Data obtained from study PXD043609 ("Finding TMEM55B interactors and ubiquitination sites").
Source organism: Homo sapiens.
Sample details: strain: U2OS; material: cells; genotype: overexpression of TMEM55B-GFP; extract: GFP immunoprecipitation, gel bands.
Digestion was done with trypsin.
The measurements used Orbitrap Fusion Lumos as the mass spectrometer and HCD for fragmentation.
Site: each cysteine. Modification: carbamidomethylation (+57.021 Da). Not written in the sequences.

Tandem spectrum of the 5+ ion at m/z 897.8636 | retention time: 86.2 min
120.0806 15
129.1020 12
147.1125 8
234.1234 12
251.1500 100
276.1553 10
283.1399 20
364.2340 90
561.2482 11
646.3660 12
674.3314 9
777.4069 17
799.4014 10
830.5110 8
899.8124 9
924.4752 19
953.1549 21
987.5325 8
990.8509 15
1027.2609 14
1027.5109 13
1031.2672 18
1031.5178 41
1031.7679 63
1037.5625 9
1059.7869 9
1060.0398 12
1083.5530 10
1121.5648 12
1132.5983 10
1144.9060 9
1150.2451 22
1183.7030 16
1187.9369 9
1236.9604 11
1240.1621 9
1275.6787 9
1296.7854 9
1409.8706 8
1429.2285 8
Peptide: LHIPGQMFISNNYICFASKEEDACHLIIPLREVTIVEK
Certainty: 0.90
Modifications: only the fixed ones | Chemical formula: C201H318N52O58S3 | Backbone bonds with an ion: 18 of 37 | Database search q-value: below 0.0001 | Taxon: Homo sapiens | Observed mass: 4484.282 Da | Order taken from the database: L1-H2, P4-Q6, S10-Y13, S18-K19, E20-C24, H25-L26, P29-V36
Fragment ions: [(120.0806, "immonium F"), (129.1020, "y1-H2O"), (147.1125, "y1"), (251.1500, "b2"), (276.1553, "y2"), (283.1399, "internal PGQ"), (364.2340, "b3"), (561.2482, "internal PGQMF"), (646.3660, "b6"), (674.3314, "internal PGQMFI"), (777.4069, "b7"), (830.5110, "y14 2+"), (899.8124, "y23 3+"), (924.4752, "b8"), (953.1549, "y24 3+"), (990.8509, "y25 3+"), (1037.5625, "b9"), (1132.5983, "y19 2+"), (1150.2451, "y29 3+"), (1183.7030, "y10"), (1187.9369, "y30 3+"), (1236.9604, "y31 3+"), (1240.1621, "y21 2+"), (1275.6787, "y22 2+"), (1296.7854, "y11"), (1409.8706, "y12"), (1429.2285, "y24 2+")]